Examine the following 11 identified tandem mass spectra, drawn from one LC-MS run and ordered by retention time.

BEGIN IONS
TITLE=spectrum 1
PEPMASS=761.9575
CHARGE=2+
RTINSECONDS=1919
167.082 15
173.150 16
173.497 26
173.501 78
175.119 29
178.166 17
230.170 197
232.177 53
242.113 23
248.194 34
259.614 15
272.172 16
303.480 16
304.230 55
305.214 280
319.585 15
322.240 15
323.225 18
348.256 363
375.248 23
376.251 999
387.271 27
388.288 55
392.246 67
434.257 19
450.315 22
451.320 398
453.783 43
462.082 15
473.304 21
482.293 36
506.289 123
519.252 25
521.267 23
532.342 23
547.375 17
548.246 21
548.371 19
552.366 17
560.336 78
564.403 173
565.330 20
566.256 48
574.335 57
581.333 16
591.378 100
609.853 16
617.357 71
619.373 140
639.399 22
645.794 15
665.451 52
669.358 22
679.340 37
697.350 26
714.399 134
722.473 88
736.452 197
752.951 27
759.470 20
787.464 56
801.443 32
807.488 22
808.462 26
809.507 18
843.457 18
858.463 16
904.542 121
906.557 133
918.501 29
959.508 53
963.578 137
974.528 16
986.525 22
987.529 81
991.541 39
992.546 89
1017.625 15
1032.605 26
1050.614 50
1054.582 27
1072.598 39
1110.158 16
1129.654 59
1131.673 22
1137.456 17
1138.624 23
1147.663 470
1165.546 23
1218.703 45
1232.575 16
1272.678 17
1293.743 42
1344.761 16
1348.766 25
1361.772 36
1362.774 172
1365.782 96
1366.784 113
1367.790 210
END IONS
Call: (tmtpro)-SNLPAPSTK(tmtpro)
Confidence: secure
Alternatives: n/a
Bond coverage: 8 of 8
Peak assignments: whole tag (305.214), b1 (392.246), y1 (451.320), b2 (506.289), y2 (552.366), a3 (591.378), b3 (619.373), y3 (639.399), y4 (736.452), precursor-H2O++ (752.951), a5 (759.470), b5 (787.464), y5 (807.488), y6 (904.542), y7 (1017.625), b8-H2O (1054.582), b8 (1072.598), y8 (1131.673)

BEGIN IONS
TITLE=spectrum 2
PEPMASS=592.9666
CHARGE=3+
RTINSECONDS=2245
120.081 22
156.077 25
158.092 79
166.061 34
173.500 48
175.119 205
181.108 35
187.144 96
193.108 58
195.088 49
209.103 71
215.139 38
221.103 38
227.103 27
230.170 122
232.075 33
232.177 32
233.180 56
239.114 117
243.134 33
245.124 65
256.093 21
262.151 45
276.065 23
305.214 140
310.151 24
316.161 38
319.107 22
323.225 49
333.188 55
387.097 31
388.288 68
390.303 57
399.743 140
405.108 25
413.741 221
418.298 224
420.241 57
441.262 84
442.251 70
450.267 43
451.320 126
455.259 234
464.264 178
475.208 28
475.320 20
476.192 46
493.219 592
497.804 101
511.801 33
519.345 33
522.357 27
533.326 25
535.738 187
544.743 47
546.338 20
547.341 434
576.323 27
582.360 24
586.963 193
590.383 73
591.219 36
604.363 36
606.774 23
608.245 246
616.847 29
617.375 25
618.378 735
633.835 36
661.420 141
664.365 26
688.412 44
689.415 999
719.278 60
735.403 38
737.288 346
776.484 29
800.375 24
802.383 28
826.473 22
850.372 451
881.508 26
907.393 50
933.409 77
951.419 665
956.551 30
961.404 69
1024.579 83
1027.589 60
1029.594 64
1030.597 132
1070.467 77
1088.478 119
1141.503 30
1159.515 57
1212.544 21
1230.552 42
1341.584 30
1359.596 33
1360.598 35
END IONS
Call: (tmtpro)-LEAAHTLEDC(cam)ASR
Confidence: secure
Alternatives: n/a
Bond coverage: 12 of 12
Peak assignments: y1-NH3 (158.092), y1 (175.119), internal-AH-CO (181.108), internal-TL-CO (187.144), internal-AH (209.103), internal-TL (215.139), internal-HT-H2O (221.103), internal-C(cam)A (232.075), internal-HT (239.114), internal-LE (243.134), y2-NH3 (245.124), y2 (262.151), internal-DC(cam) (276.065), whole tag (305.214), internal-AHT (310.151), y3-NH3 (316.161), internal-C(cam)AS (319.107), y3 (333.188), internal-EDC(cam)-H2O (387.097), a1 (390.303), internal-EDC(cam) (405.108), b5++ (413.741), b1 (418.298), b6-H2O++ (455.259), b6++ (464.264), y4-H2O (475.208), y4-NH3 (476.192), y4 (493.219), b7-H2O++ (511.801), a2 (519.345), y9-H2O++ (535.738), y9++ (544.743), b2 (547.341), b8-H2O++ (576.323), precursor-H2O+++ (586.963), a3 (590.383), y5-NH3 (591.219), y11-H2O++ (606.774), y5 (608.245), b3 (618.378), b9-H2O++ (633.835), a4 (661.420), b4 (689.415), y6-H2O (719.278), y6 (737.288), b5 (826.473), y7 (850.372), y8-H2O (933.409), y8 (951.419), y9-H2O (1070.467), y9 (1088.478), y10-H2O (1141.503), y10 (1159.515), y11-H2O (1212.544), y11 (1230.552), y12-H2O (1341.584), y12 (1359.596), y12 M+1 (1360.598)

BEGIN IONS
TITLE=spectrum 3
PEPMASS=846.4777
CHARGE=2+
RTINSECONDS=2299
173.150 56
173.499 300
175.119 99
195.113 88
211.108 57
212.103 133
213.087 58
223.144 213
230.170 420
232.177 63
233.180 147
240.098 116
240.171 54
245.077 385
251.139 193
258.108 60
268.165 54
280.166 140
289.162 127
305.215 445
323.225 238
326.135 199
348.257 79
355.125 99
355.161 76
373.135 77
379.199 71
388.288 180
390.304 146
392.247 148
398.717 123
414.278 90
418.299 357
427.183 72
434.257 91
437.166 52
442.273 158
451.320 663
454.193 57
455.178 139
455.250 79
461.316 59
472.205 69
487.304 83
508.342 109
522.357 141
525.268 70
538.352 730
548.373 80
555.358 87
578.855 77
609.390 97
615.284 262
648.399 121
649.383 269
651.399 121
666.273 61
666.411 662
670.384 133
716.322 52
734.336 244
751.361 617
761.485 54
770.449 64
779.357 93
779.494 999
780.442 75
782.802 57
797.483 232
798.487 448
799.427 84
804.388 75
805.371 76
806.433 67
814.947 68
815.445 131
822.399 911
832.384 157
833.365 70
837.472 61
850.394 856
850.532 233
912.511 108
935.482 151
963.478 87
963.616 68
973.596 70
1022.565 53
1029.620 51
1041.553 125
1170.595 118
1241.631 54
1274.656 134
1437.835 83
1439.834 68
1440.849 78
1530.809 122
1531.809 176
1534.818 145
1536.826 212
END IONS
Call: (tmtpro)-LHDELEEAK(tmtpro)
Confidence: probable
Alternatives: n/a
Bond coverage: 8 of 8
Peak assignments: whole tag (305.215), a1 (390.304), b1 (418.299), y1 (451.320), y2 (522.357), b2 (555.358), y3 (651.399), b3 (670.384), y4 (780.442), b4 (799.427), precursor-H2O++ (837.472), b5 (912.511), y6 (1022.565), b6 (1041.553), b7 (1170.595), b8 (1241.631), y8 (1274.656)

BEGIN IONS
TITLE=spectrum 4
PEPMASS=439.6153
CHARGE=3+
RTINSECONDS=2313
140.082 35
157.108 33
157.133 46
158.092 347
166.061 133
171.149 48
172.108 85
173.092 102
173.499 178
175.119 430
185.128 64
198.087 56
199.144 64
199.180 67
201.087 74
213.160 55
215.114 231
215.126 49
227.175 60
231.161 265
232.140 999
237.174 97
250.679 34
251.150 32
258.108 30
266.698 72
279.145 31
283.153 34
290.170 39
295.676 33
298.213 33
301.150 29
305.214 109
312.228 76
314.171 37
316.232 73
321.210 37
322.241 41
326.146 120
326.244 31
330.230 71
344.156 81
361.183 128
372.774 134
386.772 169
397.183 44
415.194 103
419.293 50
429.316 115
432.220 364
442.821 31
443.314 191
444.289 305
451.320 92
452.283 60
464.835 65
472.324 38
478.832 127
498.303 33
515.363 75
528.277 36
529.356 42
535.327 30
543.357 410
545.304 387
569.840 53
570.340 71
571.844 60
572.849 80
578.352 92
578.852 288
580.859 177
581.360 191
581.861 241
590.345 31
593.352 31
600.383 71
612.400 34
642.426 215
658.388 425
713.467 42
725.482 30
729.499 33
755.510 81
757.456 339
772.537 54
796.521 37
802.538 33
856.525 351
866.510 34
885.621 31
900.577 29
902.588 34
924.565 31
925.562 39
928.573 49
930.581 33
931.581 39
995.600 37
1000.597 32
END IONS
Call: (tmtpro)-RVVLLAEGR
Confidence: secure
Alternatives: n/a
Bond coverage: 8 of 8
Peak assignments: y1-H2O (157.108), internal-LA-CO (157.133), y1-NH3 (158.092), internal-VV-CO (171.149), internal-AE-CO (173.092), y1 (175.119), internal-LA (185.128), internal-VV (199.144), internal-LL-CO (199.180), internal-AE (201.087), internal-VL (213.160), y2-NH3 (215.114), internal-LL (227.175), b1++ (231.161), y2 (232.140), internal-AEG (258.108), internal-LLA (298.213), whole tag (305.214), internal-VVL (312.228), internal-LAE (314.171), internal-VLL (326.244), b3++ (330.230), y3-NH3 (344.156), y3 (361.183), b4++ (386.772), y4-NH3 (415.194), y4 (432.220), b5++ (443.314), b6++ (478.832), y5-NH3 (528.277), b7++ (543.357), y5 (545.304), b3-NH3 (642.426), y6 (658.388), b4-NH3 (755.510), y7 (757.456), b4 (772.537), y8 (856.525), b5 (885.621)

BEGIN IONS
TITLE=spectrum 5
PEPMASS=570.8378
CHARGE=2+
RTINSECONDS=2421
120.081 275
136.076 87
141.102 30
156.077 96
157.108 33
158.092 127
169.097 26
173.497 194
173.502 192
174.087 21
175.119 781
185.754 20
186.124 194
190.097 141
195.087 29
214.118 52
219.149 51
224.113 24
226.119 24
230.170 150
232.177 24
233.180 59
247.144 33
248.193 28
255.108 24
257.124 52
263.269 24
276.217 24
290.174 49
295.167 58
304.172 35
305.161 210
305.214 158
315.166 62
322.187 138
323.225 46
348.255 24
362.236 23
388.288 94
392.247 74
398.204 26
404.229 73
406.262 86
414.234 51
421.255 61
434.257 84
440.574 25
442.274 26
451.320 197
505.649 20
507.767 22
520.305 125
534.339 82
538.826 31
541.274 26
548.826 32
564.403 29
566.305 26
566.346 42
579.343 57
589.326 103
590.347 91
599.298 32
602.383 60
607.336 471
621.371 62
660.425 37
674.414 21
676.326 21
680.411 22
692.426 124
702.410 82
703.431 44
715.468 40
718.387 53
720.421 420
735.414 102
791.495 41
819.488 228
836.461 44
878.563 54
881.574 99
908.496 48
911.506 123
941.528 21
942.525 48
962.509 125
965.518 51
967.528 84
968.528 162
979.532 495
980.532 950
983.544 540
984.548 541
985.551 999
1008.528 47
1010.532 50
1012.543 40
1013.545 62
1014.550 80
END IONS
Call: (tmtpro)-TNSLVFR
Confidence: secure
Alternatives: n/a
Bond coverage: 6 of 6
Peak assignments: imm(F) (120.081), y1-H2O (157.108), y1-NH3 (158.092), y1 (175.119), y2-NH3 (305.161), whole tag (305.214), internal-NSL (315.166), y2 (322.187), y3-NH3 (404.229), b1 (406.262), internal-NSLV (414.234), y3 (421.255), b2 (520.305), y4 (534.339), a3 (579.343), b3-H2O (589.326), b3 (607.336), y5 (621.371), a4 (692.426), b4-H2O (702.410), y6-NH3 (718.387), b4 (720.421), y6 (735.414), a5 (791.495), b5 (819.488)

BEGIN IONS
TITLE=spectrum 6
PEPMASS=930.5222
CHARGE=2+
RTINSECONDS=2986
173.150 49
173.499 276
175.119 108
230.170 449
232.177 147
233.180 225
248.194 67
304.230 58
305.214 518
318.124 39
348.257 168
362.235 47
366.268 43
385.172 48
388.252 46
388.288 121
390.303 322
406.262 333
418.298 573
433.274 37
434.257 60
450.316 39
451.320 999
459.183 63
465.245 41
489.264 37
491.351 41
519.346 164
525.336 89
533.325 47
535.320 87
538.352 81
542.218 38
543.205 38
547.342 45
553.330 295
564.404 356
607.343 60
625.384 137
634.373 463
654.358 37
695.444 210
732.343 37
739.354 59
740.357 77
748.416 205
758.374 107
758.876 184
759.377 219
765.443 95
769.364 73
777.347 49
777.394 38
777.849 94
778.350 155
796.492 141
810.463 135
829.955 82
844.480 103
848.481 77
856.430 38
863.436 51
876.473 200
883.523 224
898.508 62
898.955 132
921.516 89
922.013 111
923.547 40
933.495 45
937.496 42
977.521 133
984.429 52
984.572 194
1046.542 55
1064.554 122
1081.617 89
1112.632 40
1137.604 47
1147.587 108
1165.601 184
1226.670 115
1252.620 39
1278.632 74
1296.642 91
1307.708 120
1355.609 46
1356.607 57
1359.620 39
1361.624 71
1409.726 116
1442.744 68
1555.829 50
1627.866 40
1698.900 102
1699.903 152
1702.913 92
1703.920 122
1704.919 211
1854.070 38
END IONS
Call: (tmtpro)-LTDNQTSTMIK(tmtpro)
Confidence: secure
Alternatives: n/a
Bond coverage: 10 of 10
Peak assignments: whole tag (305.214), a1 (390.303), b1 (418.298), y1 (451.320), internal-TDNQ (459.183), a2 (491.351), b2 (519.346), y2 (564.404), b3 (634.373), y3 (695.444), b4 (748.416), y4 (796.492), a5 (848.481), b5 (876.473), y5 (883.523), precursor-H2O++ (921.516), precursor-NH3++ (922.013), b6 (977.521), y6 (984.572), b7-H2O (1046.542), b7 (1064.554), y7 (1112.632), a8 (1137.604), b8-H2O (1147.587), b8 (1165.601), y8 (1226.670), b9-H2O (1278.632), b9 (1296.642), b10 (1409.726), y10 (1442.744)
Probable co-eluting peptide: (tmtpro)-TFPEGTLGQSSK(tmtpro), 2+, precursor 930.52. Ions: y2 (538.352), b2 (553.330), y3 (625.384), y5 (810.463), y6 (923.547), b6 (937.496), y8 (1081.617), y10 (1307.708)

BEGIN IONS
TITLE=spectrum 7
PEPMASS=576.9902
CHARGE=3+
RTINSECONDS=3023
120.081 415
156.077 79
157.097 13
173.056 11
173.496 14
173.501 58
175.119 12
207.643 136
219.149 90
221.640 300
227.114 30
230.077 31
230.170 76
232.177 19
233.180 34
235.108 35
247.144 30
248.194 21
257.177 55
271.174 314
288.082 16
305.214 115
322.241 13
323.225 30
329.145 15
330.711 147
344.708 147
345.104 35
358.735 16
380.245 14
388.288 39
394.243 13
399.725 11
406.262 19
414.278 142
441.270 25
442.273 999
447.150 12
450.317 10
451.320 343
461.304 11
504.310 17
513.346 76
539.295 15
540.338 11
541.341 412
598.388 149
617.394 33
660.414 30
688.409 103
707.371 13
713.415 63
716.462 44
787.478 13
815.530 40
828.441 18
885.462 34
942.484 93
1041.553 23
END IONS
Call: (tmtpro)-HVFVGGDDFK(tmtpro)
Confidence: secure
Alternatives: n/a
Bond coverage: 9 of 9
Peak assignments: imm(F) (120.081), internal-VG (157.097), internal-GD (173.056), internal-VF-CO (219.149), b1++ (221.640), internal-GGD (230.077), internal-VF (247.144), b2++ (271.174), internal-GDD (288.082), whole tag (305.214), internal-VGGD (329.145), b3++ (344.708), internal-GGDD (345.104), b4++ (394.243), a1 (414.278), b1 (442.273), y1 (451.320), a2 (513.346), b2 (541.341), y2 (598.388), a3 (660.414), b3 (688.409), y3 (713.415), b4 (787.478), y4 (828.441), y5 (885.462), y6 (942.484), y7 (1041.553)

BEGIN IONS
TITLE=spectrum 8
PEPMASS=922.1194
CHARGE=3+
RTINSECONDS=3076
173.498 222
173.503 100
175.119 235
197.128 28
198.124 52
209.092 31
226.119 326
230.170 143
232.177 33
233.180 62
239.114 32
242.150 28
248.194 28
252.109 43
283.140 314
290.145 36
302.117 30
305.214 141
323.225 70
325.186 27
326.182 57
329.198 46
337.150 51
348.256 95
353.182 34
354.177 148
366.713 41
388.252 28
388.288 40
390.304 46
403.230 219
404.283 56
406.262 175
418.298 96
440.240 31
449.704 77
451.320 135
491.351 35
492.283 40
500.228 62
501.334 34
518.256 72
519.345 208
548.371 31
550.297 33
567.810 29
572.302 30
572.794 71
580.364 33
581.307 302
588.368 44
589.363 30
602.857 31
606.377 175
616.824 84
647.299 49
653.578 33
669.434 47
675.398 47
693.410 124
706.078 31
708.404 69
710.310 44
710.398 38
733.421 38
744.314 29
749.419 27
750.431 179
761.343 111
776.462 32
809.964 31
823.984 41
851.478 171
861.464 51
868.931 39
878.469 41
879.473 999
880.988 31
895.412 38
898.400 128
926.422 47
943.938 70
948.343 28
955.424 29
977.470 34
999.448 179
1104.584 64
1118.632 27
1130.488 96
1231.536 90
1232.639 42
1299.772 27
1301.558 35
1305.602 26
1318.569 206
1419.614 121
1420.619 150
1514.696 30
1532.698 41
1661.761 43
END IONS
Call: (tmtpro)-TISSGEPQGALTSTMTHNEDLDR
Confidence: secure
Alternatives: n/a
Bond coverage: 20 of 22
Peak assignments: y1 (175.119), internal-PQ-CO (198.124), internal-PQ (226.119), internal-TH (239.114), internal-GAL (242.150), internal-HN (252.109), internal-PQG (283.140), y2 (290.145), whole tag (305.214), internal-PQGA (354.177), y3 (403.230), b1 (406.262), y7++ (449.704), a2 (491.351), y8++ (500.228), b2-H2O (501.334), y4 (518.256), b2 (519.345), b3-H2O (588.368), b3 (606.377), y5 (647.299), b4-H2O (675.398), b4 (693.410), y12++ (710.310), y6-NH3 (744.314), b5 (750.431), y6 (761.343), a6 (851.478), b6-H2O (861.464), b6 (879.473), y7 (898.400), y8 (999.448), b8 (1104.584), y9 (1130.488), y10 (1231.536), b10 (1232.639), y11 (1318.569), y12 (1419.614), y12 M+1 (1420.619), y13-H2O (1514.696), y13 (1532.698)

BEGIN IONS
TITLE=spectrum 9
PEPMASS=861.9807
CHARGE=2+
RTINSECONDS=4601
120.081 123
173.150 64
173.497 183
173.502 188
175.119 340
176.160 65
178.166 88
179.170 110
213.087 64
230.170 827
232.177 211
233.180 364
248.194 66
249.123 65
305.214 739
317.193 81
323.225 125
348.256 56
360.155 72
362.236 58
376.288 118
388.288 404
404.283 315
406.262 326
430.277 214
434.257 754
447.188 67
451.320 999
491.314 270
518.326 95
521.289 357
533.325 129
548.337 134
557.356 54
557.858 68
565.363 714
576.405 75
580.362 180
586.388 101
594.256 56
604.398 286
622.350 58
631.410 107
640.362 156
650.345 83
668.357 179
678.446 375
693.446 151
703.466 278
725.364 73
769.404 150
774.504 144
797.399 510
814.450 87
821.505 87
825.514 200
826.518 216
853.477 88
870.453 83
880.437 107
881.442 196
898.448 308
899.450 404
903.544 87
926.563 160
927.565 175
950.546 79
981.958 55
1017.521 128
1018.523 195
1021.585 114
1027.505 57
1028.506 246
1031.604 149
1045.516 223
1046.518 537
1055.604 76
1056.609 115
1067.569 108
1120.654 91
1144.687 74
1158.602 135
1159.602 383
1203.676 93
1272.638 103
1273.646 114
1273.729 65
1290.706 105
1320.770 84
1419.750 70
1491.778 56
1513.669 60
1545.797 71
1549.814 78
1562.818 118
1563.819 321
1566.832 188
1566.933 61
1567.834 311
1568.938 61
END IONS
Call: (tmtpro)-ESFETFINK(tmtpro)
Confidence: secure
Alternatives: n/a
Bond coverage: 8 of 8
Peak assignments: imm(F) (120.081), whole tag (305.214), a1 (406.262), b1 (434.257), y1 (451.320), b2 (521.289), y2-NH3 (548.337), y2 (565.363), a3 (640.362), b3-H2O (650.345), b3 (668.357), y3 (678.446), a4 (769.404), b4 (797.399), y4 (825.514), a5 (870.453), b5-H2O (880.437), b5 (898.448), y5 (926.563), y5 M+1 (927.565), a6 (1017.521), b6-H2O (1027.505), b6 (1045.516), y6 (1055.604), b7 (1158.602), b8 (1272.638), b8 M+1 (1273.646)

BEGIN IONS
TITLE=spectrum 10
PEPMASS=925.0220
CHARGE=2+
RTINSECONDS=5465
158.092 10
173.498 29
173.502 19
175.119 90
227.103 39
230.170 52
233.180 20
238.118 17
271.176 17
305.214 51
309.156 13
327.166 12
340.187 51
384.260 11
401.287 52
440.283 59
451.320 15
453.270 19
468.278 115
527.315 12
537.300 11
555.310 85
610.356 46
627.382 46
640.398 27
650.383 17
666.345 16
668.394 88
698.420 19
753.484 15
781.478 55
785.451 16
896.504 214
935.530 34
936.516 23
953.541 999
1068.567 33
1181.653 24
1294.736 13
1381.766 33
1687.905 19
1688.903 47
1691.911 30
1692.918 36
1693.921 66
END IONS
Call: (tmtpro)-YSLIDPASAPELLR
Confidence: secure
Alternatives: n/a
Bond coverage: 10 of 13
Peak assignments: y1-NH3 (158.092), y1 (175.119), internal-PE (227.103), y2-NH3 (271.176), whole tag (305.214), internal-PASA (327.166), internal-PEL (340.187), y3-NH3 (384.260), y3 (401.287), a1 (440.283), internal-PELL (453.270), b1 (468.278), a2 (527.315), b2-H2O (537.300), b2 (555.310), y5-NH3 (610.356), y5 (627.382), a3 (640.398), b3-H2O (650.383), b3 (668.394), y6 (698.420), a4 (753.484), b4 (781.478), y7 (785.451), b5 (896.504), y9-H2O (935.530), y9-NH3 (936.516), y9 (953.541), y10 (1068.567), y11 (1181.653), y12 (1294.736), y13 (1381.766)

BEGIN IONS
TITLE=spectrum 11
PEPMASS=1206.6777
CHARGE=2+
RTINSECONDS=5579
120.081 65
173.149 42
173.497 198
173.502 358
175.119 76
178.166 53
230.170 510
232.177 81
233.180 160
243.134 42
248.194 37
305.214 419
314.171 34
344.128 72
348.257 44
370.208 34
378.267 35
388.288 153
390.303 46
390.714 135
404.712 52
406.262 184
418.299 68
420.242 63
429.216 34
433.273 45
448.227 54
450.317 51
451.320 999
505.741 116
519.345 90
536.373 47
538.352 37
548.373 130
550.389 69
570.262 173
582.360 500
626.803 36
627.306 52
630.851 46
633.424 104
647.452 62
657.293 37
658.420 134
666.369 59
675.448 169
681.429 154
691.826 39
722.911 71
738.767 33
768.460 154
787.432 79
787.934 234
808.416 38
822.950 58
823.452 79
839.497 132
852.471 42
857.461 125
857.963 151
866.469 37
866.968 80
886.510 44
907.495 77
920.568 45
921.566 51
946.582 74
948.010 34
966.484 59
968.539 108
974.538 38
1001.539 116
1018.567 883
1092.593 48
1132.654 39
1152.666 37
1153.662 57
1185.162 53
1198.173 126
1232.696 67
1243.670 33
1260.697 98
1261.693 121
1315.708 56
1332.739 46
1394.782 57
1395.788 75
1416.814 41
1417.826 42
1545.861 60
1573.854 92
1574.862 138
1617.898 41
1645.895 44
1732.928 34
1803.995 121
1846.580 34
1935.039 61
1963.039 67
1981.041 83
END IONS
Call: (tmtpro)-TIRPMDIEAIEASVMK(tmtpro)
Confidence: secure
Alternatives: n/a
Bond coverage: 12 of 15
Peak assignments: internal-IE (243.134), whole tag (305.214), internal-IEA (314.171), internal-PMD (344.128), a1 (378.267), b1 (406.262), y1 (451.320), b2 (519.345), y2 (582.360), b8++ (630.851), a3 (647.452), internal-PMDIEA (657.293), b3-NH3 (658.420), b9++ (666.369), b3 (675.448), y3 (681.429), b10++ (722.911), y4 (768.460), b11++ (787.432), b12++ (822.950), b12++ M+1 (823.452), y5 (839.497), b13-H2O++ (857.461), b13-H2O++ M+1 (857.963), b13++ (866.469), b5-NH3 (886.510), b14-NH3++ (907.495), y6 (968.539), b6-NH3 (1001.539), b6 (1018.567), y8 (1152.666), precursor-NH3++ (1198.173), a8 (1232.696), b8-NH3 (1243.670), b8 (1260.697), b8 M+1 (1261.693), y10 (1394.782), y10 M+1 (1395.788), a11 (1545.861), b11 (1573.854), b11 M+1 (1574.862)

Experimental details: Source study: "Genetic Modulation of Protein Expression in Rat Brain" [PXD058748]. Material from Rattus norvegicus was analysed. Sample conditions: material: whole brain. Protease: trypsin. The measurements used Orbitrap Fusion as the mass spectrometer and HCD for fragmentation.